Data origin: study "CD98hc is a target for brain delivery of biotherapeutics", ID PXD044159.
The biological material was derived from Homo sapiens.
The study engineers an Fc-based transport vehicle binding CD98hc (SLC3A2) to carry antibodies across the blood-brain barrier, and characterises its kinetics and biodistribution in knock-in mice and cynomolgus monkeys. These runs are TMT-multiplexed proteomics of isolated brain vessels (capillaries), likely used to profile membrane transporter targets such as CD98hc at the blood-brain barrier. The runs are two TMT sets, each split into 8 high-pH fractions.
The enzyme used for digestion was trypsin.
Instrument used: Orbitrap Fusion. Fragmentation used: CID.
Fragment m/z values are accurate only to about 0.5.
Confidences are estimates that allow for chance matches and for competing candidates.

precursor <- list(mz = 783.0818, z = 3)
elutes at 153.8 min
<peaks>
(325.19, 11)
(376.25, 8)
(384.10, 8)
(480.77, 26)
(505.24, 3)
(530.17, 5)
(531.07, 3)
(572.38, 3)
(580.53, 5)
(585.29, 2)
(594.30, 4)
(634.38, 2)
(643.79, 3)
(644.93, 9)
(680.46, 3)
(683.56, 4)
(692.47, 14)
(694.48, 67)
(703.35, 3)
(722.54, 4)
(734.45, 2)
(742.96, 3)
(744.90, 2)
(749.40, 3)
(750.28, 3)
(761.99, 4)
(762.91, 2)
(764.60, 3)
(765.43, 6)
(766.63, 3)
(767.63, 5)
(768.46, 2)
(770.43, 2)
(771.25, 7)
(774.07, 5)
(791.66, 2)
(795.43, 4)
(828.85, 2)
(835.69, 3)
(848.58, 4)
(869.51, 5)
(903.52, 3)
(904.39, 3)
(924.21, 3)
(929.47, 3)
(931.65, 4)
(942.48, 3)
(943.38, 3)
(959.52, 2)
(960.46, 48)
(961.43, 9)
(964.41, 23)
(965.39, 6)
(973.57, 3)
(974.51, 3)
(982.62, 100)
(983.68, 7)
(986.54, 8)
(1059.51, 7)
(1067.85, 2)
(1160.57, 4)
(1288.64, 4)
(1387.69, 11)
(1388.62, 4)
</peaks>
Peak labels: 376.25 [y1], 505.24 [y2], 634.38 [y3], 749.40 [y4], 960.46 [y6], 480.77 [y6(2+)], 1059.51 [y7], 594.30 [y8(2+)], 643.79 [y9(2+)], 692.47 [y10(2+)], 964.41 [b6], 1160.57 [b8], 1288.64 [b9], 644.93 [b9(2+)], 1387.69 [b10], 694.48 [b10(2+)], 742.96 [b11(2+)], 986.54 [b15(2+)], 942.48 [y6-H2O], 943.38 [y6-NH3], 961.43 [y6 13C], 965.39 [b6 13C], 1388.62 [b10 13C]
Sequence: (+229.16)-VEVEFMPVQVPNDEEK(+229.16)
Est. probability: 0.99
Modifications: a TMT 6/10/11-plex tag on the N-terminus and a TMT 6/10/11-plex tag on K16
Calculated mass: 2346.2183 Da
Precursor error: +2.2 ppm